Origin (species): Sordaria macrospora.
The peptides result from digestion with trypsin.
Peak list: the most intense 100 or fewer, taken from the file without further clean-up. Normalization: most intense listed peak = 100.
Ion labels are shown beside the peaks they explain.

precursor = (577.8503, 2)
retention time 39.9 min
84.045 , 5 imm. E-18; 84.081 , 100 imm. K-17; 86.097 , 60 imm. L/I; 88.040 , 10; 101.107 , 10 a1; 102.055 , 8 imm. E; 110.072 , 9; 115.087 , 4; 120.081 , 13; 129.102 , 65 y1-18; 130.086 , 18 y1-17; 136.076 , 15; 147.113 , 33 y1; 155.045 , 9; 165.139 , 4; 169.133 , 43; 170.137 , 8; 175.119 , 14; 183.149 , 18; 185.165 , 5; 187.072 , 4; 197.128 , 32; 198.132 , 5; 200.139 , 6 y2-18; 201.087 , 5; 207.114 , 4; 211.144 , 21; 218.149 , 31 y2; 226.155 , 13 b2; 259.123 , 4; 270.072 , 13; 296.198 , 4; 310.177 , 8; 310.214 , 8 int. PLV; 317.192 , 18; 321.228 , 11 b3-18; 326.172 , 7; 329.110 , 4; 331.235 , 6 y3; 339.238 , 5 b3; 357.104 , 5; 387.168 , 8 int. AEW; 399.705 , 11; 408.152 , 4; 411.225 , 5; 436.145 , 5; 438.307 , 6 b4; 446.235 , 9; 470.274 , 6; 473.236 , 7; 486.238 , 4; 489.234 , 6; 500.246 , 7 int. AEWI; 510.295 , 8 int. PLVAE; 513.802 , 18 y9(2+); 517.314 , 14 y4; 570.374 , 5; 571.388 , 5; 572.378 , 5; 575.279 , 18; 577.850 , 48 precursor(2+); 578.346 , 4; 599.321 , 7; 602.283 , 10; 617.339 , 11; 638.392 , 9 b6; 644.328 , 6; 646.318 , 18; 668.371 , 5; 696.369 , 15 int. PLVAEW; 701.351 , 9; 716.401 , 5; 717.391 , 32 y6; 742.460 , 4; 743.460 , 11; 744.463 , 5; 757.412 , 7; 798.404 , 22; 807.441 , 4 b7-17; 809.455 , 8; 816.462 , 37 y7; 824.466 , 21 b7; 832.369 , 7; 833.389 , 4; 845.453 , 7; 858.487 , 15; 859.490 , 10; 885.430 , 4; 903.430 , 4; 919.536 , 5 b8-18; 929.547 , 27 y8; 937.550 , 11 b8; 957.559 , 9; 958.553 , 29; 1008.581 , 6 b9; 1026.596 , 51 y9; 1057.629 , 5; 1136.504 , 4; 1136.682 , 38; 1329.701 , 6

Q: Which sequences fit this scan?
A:
#1 KPLVAEWIAK (0.99)
Another precursor seems to contribute: LKSDAELAADAAEEAAR, charge 3, m/z 577.62; its peaks: 175.119: y1, 317.192: y3, 446.235: y4, 575.279: y5, 644.328: b6, 646.318: y6, 757.412: b7